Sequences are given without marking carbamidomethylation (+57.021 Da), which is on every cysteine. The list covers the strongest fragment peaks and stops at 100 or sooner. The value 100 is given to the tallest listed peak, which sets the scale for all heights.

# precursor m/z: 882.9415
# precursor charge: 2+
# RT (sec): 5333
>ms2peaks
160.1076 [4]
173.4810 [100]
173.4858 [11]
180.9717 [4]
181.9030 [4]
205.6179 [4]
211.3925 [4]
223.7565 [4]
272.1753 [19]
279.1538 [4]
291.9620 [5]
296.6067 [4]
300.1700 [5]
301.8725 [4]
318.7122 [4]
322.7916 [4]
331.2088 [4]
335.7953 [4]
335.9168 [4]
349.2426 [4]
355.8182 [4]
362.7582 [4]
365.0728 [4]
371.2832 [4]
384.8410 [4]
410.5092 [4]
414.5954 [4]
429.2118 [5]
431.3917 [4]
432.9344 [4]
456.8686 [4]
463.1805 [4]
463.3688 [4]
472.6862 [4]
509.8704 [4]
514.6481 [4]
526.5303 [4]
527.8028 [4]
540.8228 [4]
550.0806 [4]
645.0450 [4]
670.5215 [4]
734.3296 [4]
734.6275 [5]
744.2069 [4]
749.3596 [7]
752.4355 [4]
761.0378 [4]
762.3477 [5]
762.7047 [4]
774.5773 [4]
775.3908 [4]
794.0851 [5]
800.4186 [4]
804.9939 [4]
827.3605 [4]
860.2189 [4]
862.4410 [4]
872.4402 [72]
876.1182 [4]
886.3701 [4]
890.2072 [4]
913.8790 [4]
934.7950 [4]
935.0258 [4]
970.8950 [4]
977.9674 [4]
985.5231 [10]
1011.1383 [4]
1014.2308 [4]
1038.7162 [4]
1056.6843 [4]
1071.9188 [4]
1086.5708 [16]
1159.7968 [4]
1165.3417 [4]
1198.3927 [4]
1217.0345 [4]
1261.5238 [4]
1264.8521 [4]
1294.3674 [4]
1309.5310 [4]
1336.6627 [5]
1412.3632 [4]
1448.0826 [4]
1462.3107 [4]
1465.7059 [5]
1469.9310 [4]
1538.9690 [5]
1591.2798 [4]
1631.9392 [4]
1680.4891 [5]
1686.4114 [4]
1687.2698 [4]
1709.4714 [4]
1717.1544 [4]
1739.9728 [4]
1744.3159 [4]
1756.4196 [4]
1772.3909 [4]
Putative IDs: {"WIESYTIPGQCVGVR": "99%"}
Chemical formula: C79H121N21O23S; Calculated mass: 1763.8665 Da; Explained intensity: 25%; Bonds covered: 7 of 14; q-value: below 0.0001; Species: Chlamydomonas reinhardtii; Precursor neutral mass: 1763.868 Da; Order taken from the database: W1-I2, S4-Y5, G9-V12, G13-R15
Peak identities: 272.1753 a2, 300.1700 b2, 331.2088 y3, 429.2118 b3, 762.3477 b6-H2O, 775.3908 y7, 872.4402 y8, 985.5231 y9, 1086.5708 y10, 1336.6627 y12, 1465.7059 y13

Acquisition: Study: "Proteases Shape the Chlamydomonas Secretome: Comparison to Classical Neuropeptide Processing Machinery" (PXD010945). Source organism: Chlamydomonas reinhardtii. Experimental condition: material: soluble secretome of mating gametes; extract: SDS-PAGE gel slice, tryptic digest. The digest was prepared with trypsin. Acquisition: HCD on Orbitrap Fusion.